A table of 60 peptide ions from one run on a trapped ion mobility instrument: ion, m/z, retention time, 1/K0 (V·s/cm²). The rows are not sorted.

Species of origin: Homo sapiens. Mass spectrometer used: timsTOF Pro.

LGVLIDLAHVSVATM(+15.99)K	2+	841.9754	73.8	1.159
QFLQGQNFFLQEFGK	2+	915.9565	87.5	1.116
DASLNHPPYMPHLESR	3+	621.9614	47.8	0.826
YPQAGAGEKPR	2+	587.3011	15.8	0.928
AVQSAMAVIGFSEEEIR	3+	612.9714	77.0	0.923
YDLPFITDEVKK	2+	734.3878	65.4	1.006
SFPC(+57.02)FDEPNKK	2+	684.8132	38.1	0.975
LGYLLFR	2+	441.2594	67.5	0.786
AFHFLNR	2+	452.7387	37.2	0.819
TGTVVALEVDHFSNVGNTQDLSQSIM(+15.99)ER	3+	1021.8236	72.4	1.074
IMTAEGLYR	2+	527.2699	42.6	0.857
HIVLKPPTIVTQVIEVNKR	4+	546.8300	62.8	0.891
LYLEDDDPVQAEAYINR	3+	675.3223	69.9	0.921
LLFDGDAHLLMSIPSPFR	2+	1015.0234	101.1	1.247
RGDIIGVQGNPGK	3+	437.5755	27.1	0.801
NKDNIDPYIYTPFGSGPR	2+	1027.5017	65.3	1.177
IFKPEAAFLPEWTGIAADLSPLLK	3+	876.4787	106.6	1.018
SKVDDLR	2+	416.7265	8.0	0.779
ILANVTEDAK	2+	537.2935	34.1	0.877
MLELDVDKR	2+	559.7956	39.6	0.905
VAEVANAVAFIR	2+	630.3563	63.2	0.931
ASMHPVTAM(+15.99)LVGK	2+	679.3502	35.4	0.991
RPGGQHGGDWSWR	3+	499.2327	25.4	0.792
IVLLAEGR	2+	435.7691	44.1	0.808
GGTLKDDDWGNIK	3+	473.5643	38.3	0.788
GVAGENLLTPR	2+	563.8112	44.9	0.893
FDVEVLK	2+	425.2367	53.7	0.800
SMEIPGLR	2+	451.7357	51.5	0.786
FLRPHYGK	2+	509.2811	19.0	0.880
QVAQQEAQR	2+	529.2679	1.0	0.841
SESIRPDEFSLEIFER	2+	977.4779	78.9	1.155
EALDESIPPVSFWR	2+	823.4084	84.0	1.050
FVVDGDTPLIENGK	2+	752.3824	59.7	1.003
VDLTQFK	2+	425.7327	44.3	0.778
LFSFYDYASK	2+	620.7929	67.0	0.944
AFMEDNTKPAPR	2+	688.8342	26.2	0.945
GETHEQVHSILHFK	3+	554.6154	30.9	0.828
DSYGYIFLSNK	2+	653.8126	65.7	0.984
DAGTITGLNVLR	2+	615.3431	64.0	0.935
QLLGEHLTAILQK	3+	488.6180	61.5	0.855
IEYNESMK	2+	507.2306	26.4	0.847
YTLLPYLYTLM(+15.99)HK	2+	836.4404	78.2	1.154
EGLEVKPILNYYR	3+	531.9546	61.4	0.857
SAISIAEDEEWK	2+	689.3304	54.9	0.970
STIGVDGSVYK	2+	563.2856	38.0	0.877
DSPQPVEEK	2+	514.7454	17.9	0.812
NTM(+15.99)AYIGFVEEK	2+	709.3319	53.1	0.993
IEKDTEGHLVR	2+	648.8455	17.2	0.945
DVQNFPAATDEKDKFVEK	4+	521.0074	42.9	0.785
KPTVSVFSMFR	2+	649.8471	62.6	0.955
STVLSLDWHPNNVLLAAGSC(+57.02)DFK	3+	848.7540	86.5	0.955
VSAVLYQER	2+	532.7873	34.5	0.871
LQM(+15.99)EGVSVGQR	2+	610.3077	28.1	0.907
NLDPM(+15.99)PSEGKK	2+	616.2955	15.9	0.905
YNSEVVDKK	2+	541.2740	12.5	0.870
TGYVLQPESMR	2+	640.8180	45.8	0.926
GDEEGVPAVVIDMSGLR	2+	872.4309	83.1	1.087
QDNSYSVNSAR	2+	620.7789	20.5	0.903
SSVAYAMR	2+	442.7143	25.6	0.809
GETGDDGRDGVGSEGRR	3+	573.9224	10.2	0.844